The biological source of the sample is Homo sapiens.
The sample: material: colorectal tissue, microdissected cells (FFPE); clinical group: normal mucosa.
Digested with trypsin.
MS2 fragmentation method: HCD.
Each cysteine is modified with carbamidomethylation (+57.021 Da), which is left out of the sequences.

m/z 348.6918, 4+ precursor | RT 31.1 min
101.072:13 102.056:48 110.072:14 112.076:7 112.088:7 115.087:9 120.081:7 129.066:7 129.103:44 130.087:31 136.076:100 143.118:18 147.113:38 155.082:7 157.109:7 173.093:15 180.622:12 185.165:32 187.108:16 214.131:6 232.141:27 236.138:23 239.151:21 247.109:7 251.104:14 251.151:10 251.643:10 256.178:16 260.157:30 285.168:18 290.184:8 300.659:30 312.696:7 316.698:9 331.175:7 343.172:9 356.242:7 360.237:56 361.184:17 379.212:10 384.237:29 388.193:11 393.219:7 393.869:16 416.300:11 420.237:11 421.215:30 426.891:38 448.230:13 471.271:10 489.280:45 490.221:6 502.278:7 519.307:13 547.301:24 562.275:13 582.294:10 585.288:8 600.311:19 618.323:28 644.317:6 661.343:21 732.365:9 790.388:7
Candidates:
1. LVRQYNEEGRK - firm, 99%
Matched intensity: 62%
Backbone bonds with an ion: 7 of 10
Protein: Heterogeneous nuclear ribonucleoprotein U-like protein 1 (HNRNPUL1, Q9BUJ2)
Position in protein: 590-600
Taxon: Homo sapiens
Residues whose order the peaks leave open: R3-Y5, G9-R10
Ion assignments: 147.11 [y(1)]; 360.24 [y(3)]; 180.62 [y(3)++]; 489.28 [y(4)]; 618.32 [y(5)]; 732.37 [y(6)]; 393.87 [y(9)+++]; 426.89 [y(10)+++]; 129.10 [y(1)-H2O]; 130.09 [y(1)-NH3]; 471.27 [y(4)-H2O]; 236.14 [y(4)-H2O++]; 600.31 [y(5)-H2O]; 300.66 [y(5)-H2O++]; 185.17 [a(2)]; 214.13 [GR internal]; 256.18 [VR internal]; 285.17 [RQ internal]; 343.17 [EGR internal]; 384.24 [VRQ internal]; 448.23 [RQY internal]; 547.30 [VRQY internal]; 562.28 [RQYN internal]; 101.07 [imm(Q)]; 102.06 [imm(E)]; 112.09 [imm(R-NH3)]; 136.08 [imm(Y)]